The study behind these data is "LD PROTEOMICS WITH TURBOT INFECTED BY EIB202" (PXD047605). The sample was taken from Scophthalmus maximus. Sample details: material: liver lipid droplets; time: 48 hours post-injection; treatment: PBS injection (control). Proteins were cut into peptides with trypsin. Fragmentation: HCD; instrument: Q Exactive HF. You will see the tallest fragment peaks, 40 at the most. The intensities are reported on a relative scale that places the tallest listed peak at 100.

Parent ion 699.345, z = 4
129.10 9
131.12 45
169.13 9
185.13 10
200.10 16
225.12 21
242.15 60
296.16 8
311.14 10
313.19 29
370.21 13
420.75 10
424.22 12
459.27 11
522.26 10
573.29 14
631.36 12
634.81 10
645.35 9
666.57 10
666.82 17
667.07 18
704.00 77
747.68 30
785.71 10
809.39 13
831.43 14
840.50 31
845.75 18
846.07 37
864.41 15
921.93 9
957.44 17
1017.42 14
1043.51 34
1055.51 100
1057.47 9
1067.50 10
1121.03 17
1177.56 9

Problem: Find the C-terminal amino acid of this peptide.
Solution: That is arginine (R).

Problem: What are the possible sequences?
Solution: LQQALMPVADHATC[Carbamidomethyl]SKPDWWGGAVR [0.99]

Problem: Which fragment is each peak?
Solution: 185.13: internal AL, 200.10: internal QA, 225.12: b2-NH3, 242.15: b2, 313.19: internal QAL, 370.21: b3, 424.22: b4-NH3, 459.27: y5, 522.26: y9++, 645.35: y6, 704.00: y19+++, 747.68: y20+++, 831.43: y7, 864.41: y15++, 921.93: y16++, 957.44: y17++, 1043.51: y9, 1055.51: y19++, 1121.03: y20++, 1177.56: y21++

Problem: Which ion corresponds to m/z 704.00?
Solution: What appears at m/z 704.00 is y19+++, namely the last 19 residues (PVADHATCSKPDWWGGAVR), charge 3+.

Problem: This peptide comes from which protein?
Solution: Elastase 3 like (ela3l, A0A8D3A538), residues 255 to 279.

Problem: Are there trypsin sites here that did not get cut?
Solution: No missed cleavages.

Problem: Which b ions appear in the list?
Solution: b2 and b3.